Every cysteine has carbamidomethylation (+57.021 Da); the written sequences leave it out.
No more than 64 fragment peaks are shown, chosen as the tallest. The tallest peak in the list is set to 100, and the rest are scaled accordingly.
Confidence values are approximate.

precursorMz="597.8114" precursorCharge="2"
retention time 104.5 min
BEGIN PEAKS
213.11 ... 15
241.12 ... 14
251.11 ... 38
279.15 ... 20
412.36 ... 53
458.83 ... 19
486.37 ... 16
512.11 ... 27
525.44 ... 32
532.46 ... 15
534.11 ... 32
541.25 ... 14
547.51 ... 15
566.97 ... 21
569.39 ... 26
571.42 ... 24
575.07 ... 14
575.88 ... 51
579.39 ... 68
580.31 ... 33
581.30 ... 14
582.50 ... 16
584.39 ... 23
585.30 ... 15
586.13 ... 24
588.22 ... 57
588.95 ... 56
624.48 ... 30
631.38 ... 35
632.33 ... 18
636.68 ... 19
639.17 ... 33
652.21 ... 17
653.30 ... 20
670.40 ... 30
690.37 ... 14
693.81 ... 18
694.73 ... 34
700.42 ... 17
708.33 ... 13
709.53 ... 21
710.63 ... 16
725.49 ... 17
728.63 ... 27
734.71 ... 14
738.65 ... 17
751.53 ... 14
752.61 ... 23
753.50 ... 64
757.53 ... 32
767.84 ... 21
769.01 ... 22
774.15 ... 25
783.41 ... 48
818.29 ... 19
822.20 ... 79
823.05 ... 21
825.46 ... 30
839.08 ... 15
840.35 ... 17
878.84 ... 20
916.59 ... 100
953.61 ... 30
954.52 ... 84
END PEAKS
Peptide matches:
#1 DYYEVLGISK[+8.0142] | 0.99
Theoretical neutral mass: 1193.6060 Da | Explained intensity: 31% | Backbone bonds with an ion: 7 of 9 | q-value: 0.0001 | Taxon: Staphylococcus aureus | Measured neutral mass: 1193.608 Da | Order not fixed by the main ion series: D1-Y2, S9-K10
Interpreted peaks:
916.59	y8
753.50	y7
588.95	precursor-H2O²⁺
412.36	y4
783.41	b6
251.11	a2
525.44	y5
670.40	b5
624.48	y6
953.61	b8
571.42	b4
279.15	b2
458.83	y8²⁺
840.35	b7

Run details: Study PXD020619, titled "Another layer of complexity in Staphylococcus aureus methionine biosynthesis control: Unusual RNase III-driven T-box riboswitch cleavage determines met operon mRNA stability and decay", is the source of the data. The sample is from Staphylococcus aureus subsp. aureus str. Newman. Enzyme: trypsin. Ion dissociation was performed by CID. Expect fragment mass errors of up to 0.5 m/z.